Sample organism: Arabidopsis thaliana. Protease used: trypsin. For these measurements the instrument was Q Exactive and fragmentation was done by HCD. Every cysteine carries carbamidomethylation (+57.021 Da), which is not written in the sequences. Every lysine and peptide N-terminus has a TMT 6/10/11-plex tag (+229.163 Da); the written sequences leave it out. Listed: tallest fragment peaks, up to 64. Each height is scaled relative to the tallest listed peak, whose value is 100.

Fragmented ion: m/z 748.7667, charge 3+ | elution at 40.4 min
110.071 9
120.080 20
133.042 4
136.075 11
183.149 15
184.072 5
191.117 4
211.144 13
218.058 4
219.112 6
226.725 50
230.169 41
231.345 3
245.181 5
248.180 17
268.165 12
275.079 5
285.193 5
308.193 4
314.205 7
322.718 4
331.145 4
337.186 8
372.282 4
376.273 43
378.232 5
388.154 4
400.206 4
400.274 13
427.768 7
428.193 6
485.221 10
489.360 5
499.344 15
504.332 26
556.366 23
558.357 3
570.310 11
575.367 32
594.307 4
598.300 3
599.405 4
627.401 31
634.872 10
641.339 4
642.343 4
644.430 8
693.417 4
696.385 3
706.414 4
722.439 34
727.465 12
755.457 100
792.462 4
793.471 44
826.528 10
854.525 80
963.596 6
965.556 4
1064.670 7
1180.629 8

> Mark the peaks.
755.46  b6
854.53  b7
793.47  y5
376.27  y1
230.17  whole tag
722.44  y4
575.37  y3
627.40  b5
504.33  y2
556.37  b4
120.08  imm(F)
499.34  b3
183.15  PL-CO internal
400.27  b2
211.14  PL internal
268.17  PLG internal
727.47  a6
485.22  PLGCG internal
826.53  a7
1180.63  y9
1064.67  b9
219.11  AF internal
428.19  PLGC internal
275.08  GCG internal
218.06  GC internal
191.12  AF-CO internal
133.04  imm(C(cam))
599.41  a5
331.15  LGC internal
372.28  a2
598.30  PLGCGI internal

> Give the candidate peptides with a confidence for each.
GIVGAQVPLGCGIAFAQK, 0.99

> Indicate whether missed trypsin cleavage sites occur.
No missed cleavages.

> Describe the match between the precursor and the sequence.
The error is -3.7 ppm relative to the theoretical m/z of 748.7695.

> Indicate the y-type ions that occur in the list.
y1, y2, y3, y4, y5 and y9.